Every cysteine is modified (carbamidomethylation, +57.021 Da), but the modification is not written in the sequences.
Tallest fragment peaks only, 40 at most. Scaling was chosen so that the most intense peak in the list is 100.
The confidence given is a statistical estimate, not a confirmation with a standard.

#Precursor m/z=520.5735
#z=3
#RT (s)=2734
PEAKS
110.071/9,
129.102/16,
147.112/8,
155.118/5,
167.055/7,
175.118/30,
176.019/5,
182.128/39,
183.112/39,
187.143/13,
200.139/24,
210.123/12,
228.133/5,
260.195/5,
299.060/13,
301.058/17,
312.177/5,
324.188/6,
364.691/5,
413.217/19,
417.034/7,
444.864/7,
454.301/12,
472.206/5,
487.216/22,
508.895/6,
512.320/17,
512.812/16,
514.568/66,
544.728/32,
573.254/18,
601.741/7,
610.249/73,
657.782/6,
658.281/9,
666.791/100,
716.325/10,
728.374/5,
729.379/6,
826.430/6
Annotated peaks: imm(H) 110.071, y1 175.118, a2 200.139, b2-H2O 210.123, b2 228.133, y2 312.177, b3-NH3 324.188, y10 3+ 444.864, y3 472.206, y7 2+ 487.216, prec-H2O 3+ 514.568, y8 2+ 544.728, y4 573.254, y9-NH3 2+ 601.741, y9 2+ 610.249, y10-H2O 2+ 657.782, y10-NH3 2+ 658.281, y10 2+ 666.791, y11 2+ 716.325
First choice: QVLMDREDTCHR, probability 99%
Bond coverage: 9 of 11 | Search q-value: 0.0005 | Peptide ends: one end was not made by the enzyme

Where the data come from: Organisms in this study: Homo sapiens and Mus musculus. Digested with trypsin. Data were collected on Q Exactive.